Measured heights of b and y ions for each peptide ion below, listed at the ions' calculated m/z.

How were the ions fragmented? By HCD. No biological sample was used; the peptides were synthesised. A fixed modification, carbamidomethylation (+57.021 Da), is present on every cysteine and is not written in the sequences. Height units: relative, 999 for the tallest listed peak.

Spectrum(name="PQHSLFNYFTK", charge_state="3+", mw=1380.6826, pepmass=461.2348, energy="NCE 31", mz_array=np.array([147.113, 182.092, 225.608, 226.119, 248.160, 282.150, 355.685, 363.178, 395.229, 410.205, 412.706, 450.210, 494.238, 510.263, 558.292, 563.294, 672.335, 710.362, 819.404, 824.405, 932.488, 987.468, 1019.520]), intensity_array=np.array([963, 171, 267, 152, 669, 331, 98, 525, 533, 92, 183, 765, 68, 8, 373, 498, 999, 196, 742, 114, 53, 110, 49]), annotation=["y1", "b3 2+", "b4 2+", "b2", "y2", "b5 2+", "b6 2+", "b3", "y3", "y6 2+", "b7 2+", "b4", "b8 2+", "y8 2+", "y4", "b5", "y5", "b6", "y6", "b7", "y7", "b8", "y8"])

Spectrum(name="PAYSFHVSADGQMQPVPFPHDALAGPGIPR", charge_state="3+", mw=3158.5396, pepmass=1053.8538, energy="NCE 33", mz_array=np.array([169.097, 175.119, 272.172, 600.828, 630.786, 703.320, 722.888, 760.335, 802.388, 851.510, 966.537, 1200.648, 1260.564, 1444.770, 1640.891]), intensity_array=np.array([221, 432, 234, 369, 269, 186, 169, 171, 206, 337, 362, 677, 208, 999, 249]), annotation=["b2", "y1", "y2", "y12 2+", "b12 2+", "b6", "y14 2+", "b14 2+", "b7", "y9", "y10", "y12", "b12", "y14", "y16"])

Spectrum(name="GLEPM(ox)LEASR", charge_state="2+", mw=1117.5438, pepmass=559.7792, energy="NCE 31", mz_array=np.array([171.113, 175.119, 262.151, 333.188, 410.205, 462.231, 575.315, 722.350, 786.370, 819.403, 948.445]), intensity_array=np.array([617, 387, 131, 180, 999, 175, 151, 80, 18, 380, 57]), annotation=["b2", "y1", "y2", "y3", "y7 2+", "y4", "y5", "y6", "b7", "y7", "y8"])

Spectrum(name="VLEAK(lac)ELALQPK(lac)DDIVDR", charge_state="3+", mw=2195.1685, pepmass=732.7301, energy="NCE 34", mz_array=np.array([175.119, 213.160, 290.146, 342.202, 371.703, 389.214, 413.239, 428.245, 463.763, 466.738, 502.298, 515.264, 613.356, 617.325, 732.352, 742.398, 855.482, 926.519, 932.468, 1029.521, 1157.580, 1270.664, 1341.701]), intensity_array=np.array([204, 75, 29, 37, 15, 49, 24, 10, 17, 14, 119, 312, 33, 134, 238, 122, 111, 144, 95, 999, 53, 31, 14]), annotation=["y1", "b2", "y2", "b3", "b6 2+", "y3", "b4", "b7 2+", "b8 2+", "y7 2+", "y4", "y8 2+", "b5", "y5", "y6", "b6", "b7", "b8", "y7", "y8", "y9", "y10", "y11"])

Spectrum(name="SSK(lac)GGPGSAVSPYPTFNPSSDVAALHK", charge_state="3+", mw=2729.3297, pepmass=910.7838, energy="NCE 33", mz_array=np.array([147.113, 175.071, 284.172, 375.187, 397.256, 401.190, 468.293, 489.230, 512.775, 539.330, 569.796, 638.398, 643.305, 723.349, 730.337, 742.381, 753.425, 801.374, 823.912, 840.457, 900.442, 902.431, 915.955, 987.474, 1024.542, 1121.561, 1138.585, 1178.582, 1247.590, 1285.654, 1386.701, 1483.754, 1646.817, 1743.870, 1830.902]), intensity_array=np.array([74, 24, 234, 125, 79, 62, 121, 38, 223, 142, 29, 150, 25, 31, 66, 259, 72, 125, 39, 118, 95, 88, 68, 100, 999, 111, 302, 24, 97, 108, 121, 318, 42, 113, 55]), annotation=["y1", "b2", "y2", "b3", "y3", "b9 2+", "y4", "b5", "y10 2+", "y5", "y11 2+", "y6", "b7", "b15 2+", "b8", "y14 2+", "y7", "b9", "y15 2+", "y8", "b10", "b18 2+", "y17 2+", "b11", "y10", "y22 2+", "y11", "y24 2+", "b13", "y12", "y13", "y14", "y15", "y16", "y17"])

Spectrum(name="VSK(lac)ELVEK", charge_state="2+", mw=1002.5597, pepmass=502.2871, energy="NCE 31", mz_array=np.array([147.113, 187.108, 276.155, 375.224, 387.224, 409.237, 452.753, 488.308, 516.266, 617.350, 629.350, 728.419, 817.467, 857.461, 904.499]), intensity_array=np.array([364, 361, 197, 224, 31, 148, 255, 173, 58, 384, 80, 6, 424, 20, 999]), annotation=["y1", "b2", "y2", "y3", "b3", "y6 2+", "y7 2+", "y4", "b4", "y5", "b5", "b6", "y6", "b7", "y7"])

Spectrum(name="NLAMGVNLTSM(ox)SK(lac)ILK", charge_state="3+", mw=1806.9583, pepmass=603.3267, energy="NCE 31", mz_array=np.array([147.113, 187.144, 228.134, 260.197, 299.171, 373.281, 404.236, 447.752, 487.233, 586.302, 660.429, 700.345, 718.350, 755.404, 807.464, 813.429, 847.465, 894.496, 995.544, 1001.508, 1108.628, 1222.671]), intensity_array=np.array([999, 129, 803, 415, 521, 86, 52, 65, 93, 782, 233, 193, 70, 65, 54, 180, 65, 627, 279, 19, 33, 139]), annotation=["y1", "y3 2+", "b2", "y2", "b3", "y3", "y6 2+", "y7 2+", "b5", "b6", "y5", "b7", "b13 2+", "y13 2+", "y6", "b8", "y15 2+", "y7", "y8", "b10", "y9", "y10"])

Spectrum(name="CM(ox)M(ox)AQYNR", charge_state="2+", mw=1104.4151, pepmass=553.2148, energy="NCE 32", mz_array=np.array([175.119, 289.162, 290.646, 399.682, 452.225, 473.199, 580.284, 651.321, 798.356, 945.392]), intensity_array=np.array([327, 435, 4, 43, 725, 129, 639, 999, 720, 57]), annotation=["y1", "y2", "y4 2+", "y6 2+", "y3", "y7 2+", "y4", "y5", "y6", "y7"])

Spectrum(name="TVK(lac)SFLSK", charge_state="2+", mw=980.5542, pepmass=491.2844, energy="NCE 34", mz_array=np.array([147.113, 201.123, 347.229]), intensity_array=np.array([896, 999, 804]), annotation=["y1", "b2", "y3"])

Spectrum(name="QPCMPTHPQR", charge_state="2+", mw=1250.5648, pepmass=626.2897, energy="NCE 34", mz_array=np.array([175.119, 226.119, 303.178, 368.198, 400.230, 433.719, 537.289, 539.234, 638.337, 735.390, 866.430, 1026.461, 1077.460]), intensity_array=np.array([631, 65, 25, 91, 563, 55, 172, 31, 149, 999, 104, 344, 28]), annotation=["y1", "b2", "y2", "y6 2+", "y3", "y7 2+", "y4", "b9 2+", "y5", "y6", "y7", "y8", "b9"])

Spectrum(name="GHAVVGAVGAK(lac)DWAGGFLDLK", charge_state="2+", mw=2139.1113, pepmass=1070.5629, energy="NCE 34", mz_array=np.array([147.113, 195.088, 260.197, 266.125, 365.193, 375.224, 464.262, 521.283, 592.320, 635.376, 691.389, 692.398, 749.419, 819.447, 820.456, 888.470, 1006.536, 1121.563, 1321.679, 1449.737, 1676.864]), intensity_array=np.array([208, 556, 269, 999, 518, 73, 210, 71, 215, 52, 67, 101, 299, 46, 160, 50, 153, 60, 60, 175, 115]), annotation=["y1", "b2", "y2", "b3", "b4", "y3", "b5", "b6", "b7", "y5", "b8", "y6", "y7", "b10", "y8", "y17 2+", "y9", "y10", "y11", "y13", "y16"])